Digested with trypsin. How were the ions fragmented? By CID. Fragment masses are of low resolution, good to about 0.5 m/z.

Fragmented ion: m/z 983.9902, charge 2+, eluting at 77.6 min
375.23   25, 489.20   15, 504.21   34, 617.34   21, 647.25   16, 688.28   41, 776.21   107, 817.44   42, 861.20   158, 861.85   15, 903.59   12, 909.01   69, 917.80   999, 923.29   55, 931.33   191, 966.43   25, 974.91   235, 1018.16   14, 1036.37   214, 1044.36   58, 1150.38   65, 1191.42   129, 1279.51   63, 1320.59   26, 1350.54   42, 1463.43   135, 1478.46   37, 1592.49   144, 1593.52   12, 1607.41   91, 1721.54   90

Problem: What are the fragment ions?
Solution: 375.23 is y3 +ELN, 504.21 is y4 +E, 617.34 is y5 +L, 688.28 is y6 +A, 817.44 is y7 +E, 931.33 is y8 +N, 1044.36 is y9 +L, 1191.42 is y10 +F, 1320.59 is y11 +E, 1478.46 is y13 +GT, 1607.41 is y14 +E, 489.20 is b4, 647.25 is b6 +GT, 776.21 is b7 +E, 923.29 is b8 +F, 1036.37 is b9 +L, 1150.38 is b10 +N, 1279.51 is b11 +E, 1350.54 is b12 +A, 1463.43 is b13 +L, 1592.49 is b14 +E, 1721.54 is b15 +E, 974.91 is parent-H2O²⁺, 1593.52 is b14 M+1

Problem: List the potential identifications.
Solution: {"FVLEGTEFLNEALEELN": "99%"}

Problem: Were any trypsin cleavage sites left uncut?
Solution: None.

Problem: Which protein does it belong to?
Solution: Leucyl aminopeptidase (Aminopeptidase T) (SAMN02745229_00281, A0A1M5QEV9, Butyrivibrio fibrisolvens), residues 650 to 666.